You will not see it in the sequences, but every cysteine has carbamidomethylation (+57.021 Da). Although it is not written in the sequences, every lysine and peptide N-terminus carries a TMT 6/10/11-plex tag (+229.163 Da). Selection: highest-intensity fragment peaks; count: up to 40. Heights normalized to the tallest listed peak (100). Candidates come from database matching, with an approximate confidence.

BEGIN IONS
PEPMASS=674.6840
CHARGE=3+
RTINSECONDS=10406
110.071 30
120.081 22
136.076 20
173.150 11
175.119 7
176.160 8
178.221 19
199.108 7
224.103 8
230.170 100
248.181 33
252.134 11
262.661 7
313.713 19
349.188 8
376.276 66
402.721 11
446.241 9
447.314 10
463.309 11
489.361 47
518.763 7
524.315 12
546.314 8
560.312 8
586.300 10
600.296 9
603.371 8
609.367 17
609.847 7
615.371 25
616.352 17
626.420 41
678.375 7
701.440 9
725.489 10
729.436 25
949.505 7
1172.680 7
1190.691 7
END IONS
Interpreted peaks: 230.17 is whole tag, 376.28 is y1, 489.36 is y2, 626.42 is y3, 110.07 is immonium H, 120.08 is immonium F, 136.08 is immonium Y, 313.71 is y3(2+), 725.49 is y4, 600.30 is b8-H3PO4(2+), 603.37 is y8(2+), 518.76 is b7-H3PO4(2+)
ID: S(+79.97)RS(+79.97)PLGFYVHLK
Conf.: probable
Alternatives: none in contention
PTMs: phosphorylation on S1 and phosphorylation on S3; Calculated mass: 2021.0306 Da; Share of listed intensity explained: 54%; Neutral mass: 2021.030 Da; Residues whose order the peaks leave open: S1-P4, L5-Y8

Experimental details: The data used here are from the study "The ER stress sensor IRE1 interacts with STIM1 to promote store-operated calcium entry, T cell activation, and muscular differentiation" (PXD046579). The sample was sourced from Mus musculus. The proteins were cleaved with trypsin. The instrument in this experiment was Orbitrap Fusion Lumos; ions were fragmented by HCD.